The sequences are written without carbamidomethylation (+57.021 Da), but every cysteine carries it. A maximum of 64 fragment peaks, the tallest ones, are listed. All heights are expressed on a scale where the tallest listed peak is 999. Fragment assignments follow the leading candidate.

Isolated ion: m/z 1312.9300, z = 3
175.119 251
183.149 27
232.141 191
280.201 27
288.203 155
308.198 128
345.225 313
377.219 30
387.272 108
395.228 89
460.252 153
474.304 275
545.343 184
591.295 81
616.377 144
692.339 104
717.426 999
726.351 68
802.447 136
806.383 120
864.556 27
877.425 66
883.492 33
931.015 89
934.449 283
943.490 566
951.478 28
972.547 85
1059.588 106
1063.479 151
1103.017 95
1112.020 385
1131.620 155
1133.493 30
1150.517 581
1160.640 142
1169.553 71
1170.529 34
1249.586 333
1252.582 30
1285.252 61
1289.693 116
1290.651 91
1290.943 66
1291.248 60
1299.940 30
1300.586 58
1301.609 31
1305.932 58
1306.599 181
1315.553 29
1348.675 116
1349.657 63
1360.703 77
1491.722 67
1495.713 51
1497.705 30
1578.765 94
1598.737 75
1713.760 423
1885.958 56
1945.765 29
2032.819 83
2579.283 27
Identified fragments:
* 175.119 = y1
* 232.141 = y2
* 345.225 = y3
* 460.252 = y4
* 591.295 = y5
* 692.339 = y6
* 806.383 = y7
* 877.425 = y8
* 934.449 = y9
* 1063.479 = y10
* 1133.493 = y11-NH3
* 1150.517 = y11
* 1249.586 = y12
* 1252.582 = y22-H2O++
* 1495.713 = y14
First choice: PMNYYTVFYHVQEQLPRDCFVVSEGANTMDIGR, probability 0.90
Theoretical neutral mass: 3935.8070 Da | Precursor error: -9.8 ppm | Cleavages seen: 13 of 32

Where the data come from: The sample was sourced from Homo sapiens. Fragmentation mode: HCD.